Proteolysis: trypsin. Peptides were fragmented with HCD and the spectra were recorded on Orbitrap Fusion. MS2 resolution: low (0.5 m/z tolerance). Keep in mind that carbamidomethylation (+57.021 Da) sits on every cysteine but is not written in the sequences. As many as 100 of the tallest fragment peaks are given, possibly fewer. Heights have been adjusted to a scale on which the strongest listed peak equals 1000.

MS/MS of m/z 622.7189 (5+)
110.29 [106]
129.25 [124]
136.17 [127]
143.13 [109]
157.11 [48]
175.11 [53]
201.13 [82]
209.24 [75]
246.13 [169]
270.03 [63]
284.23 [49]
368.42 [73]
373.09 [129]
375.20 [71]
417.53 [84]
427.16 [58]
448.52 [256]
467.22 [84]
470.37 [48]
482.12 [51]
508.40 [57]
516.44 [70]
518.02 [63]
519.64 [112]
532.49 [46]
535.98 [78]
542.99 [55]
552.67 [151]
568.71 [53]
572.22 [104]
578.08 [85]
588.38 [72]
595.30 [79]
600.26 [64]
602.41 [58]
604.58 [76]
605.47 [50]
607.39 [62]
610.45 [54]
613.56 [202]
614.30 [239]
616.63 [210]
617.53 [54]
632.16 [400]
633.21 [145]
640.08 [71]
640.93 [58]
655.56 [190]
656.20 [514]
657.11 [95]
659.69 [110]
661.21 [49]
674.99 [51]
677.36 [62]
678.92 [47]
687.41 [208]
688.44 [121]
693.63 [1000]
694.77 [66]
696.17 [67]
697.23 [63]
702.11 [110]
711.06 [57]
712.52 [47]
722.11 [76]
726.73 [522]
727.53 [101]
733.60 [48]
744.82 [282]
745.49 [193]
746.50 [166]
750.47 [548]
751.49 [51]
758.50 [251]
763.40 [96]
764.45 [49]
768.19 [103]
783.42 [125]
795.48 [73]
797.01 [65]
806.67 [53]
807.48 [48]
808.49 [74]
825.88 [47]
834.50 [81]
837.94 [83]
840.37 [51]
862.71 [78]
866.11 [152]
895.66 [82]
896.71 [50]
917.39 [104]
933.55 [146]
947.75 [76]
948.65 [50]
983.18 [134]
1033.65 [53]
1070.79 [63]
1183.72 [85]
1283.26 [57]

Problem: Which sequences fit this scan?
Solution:
  VKPCDYVAVLAYVERNEAHHAALQEAR | 99%

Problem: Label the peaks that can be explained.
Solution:
693.63: y18^3 or b18^3
750.47: y20^3
726.73: y19^3
632.16: y16^3
448.52: y8^2
758.50: y7
687.41: y6
745.49: b6-H2O
246.13: y2
866.11: y15^2
933.55: b8
983.18: y17^2
136.17: Imm-Y
783.42: y21^3
688.44: y6 iso1
763.40: b6
578.08: y15^3
467.22: b8^2 or b4-H2O
895.66: y8
834.50: a7
947.75: y16^2
375.20: y3
600.26: b5
175.11: y1
896.71: y8 iso1
764.45: b6 iso1

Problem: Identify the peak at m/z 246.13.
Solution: The identity of the m/z 246.13 peak is y2: the last 2 residues (AR), charge 1+.